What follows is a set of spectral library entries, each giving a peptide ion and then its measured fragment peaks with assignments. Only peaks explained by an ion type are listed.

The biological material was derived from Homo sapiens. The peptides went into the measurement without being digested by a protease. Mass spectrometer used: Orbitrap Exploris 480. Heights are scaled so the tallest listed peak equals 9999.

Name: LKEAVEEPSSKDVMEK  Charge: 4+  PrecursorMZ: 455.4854
- 102.055[4204] Imm-E
- 104.053[246] Imm-M
- 129.102[3759] y1-H2O
- 130.086[606] y1-NH3
- 147.113[1074] y1
- 157.097[433] internal PS-CO
- 185.093[457] internal PS
- 231.098[506] internal EE-CO
- 241.082[720] internal EE-H2O
- 242.186[449] b2
- 258.149[406] y2-H2O
- 259.093[610] internal EE
- 271.172[296] b5++
- 276.157[450] y2
- 300.157[219] internal EAV
- 335.693[381] b6++
- 340.840[3232] y9+++
- 371.229[255] b3
- 407.195[685] y3
- 418.712[481] y7++
- 428.250[345] internal KEAV
- 442.269[1086] b4
- 451.233[236] precursor-NH3++++
- 462.228[1503] y8++
- 501.750[679] y9-H2O++
- 506.267[591] y4
- 510.756[9999] y9++
- 515.249[325] internal PSSKD
- 541.336[1079] b5
- 566.271[2549] y10-H2O++
- 569.281[807] y15+++
- 575.273[496] y10++
- 621.291[510] y5
- 630.792[2196] y11-H2O++
- 639.800[1795] y11++
- 652.370[316] b6-H2O
- 670.377[1183] b6
- 689.338[195] y12++
- 749.389[280] y6
- 799.424[321] b7
- 836.419[912] y7
- 923.452[965] y8
- 1020.508[562] y9
P(correct): 0.99

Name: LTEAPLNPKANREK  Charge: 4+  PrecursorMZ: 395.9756
- 102.055[1154] Imm-E
- 129.103[1885] y1-H2O
- 141.103[383] internal AP-CO
- 147.114[229] y1
- 169.098[319] internal AP
- 173.093[1359] internal EA-CO
- 183.077[835] internal EA-H2O
- 183.149[1338] internal PL-CO
- 187.144[3100] a2
- 197.129[618] b2-H2O
- 201.088[302] internal EA
- 203.103[3137] internal TE-CO
- 211.144[785] internal PL
- 213.088[822] internal TE-H2O
- 215.139[1673] b2
- 226.156[343] internal PK
- 231.098[2749] internal TE
- 281.500[245] y7+++
- 302.136[438] internal TEA
- 325.187[1334] internal PLN
- 373.221[470] y6++
- 389.560[8578] y10+++
- 391.475[450] precursor-H2O++++
- 391.725[510] precursor-H2O++++ isotope
- 413.239[1099] y11+++
- 415.220[389] b4
- 421.746[3083] y7++
- 470.254[740] y8-NH3++
- 478.768[3322] y8++
- 489.940[247] y13+++
- 512.275[189] b5
- 526.795[236] y9-NH3++
- 535.310[2541] y9++
- 546.301[524] y4
- 583.837[9999] y10++
- 610.353[389] y11-H2O++
- 610.840[615] y11-NH3++
- 617.338[1350] y5
- 619.356[6957] y11++
- 674.876[539] y12-H2O++
- 683.878[1525] y12++
- 745.433[444] y6
- 842.486[2822] y7
- 939.506[269] y8-NH3
- 956.538[674] y8
P(correct): 0.99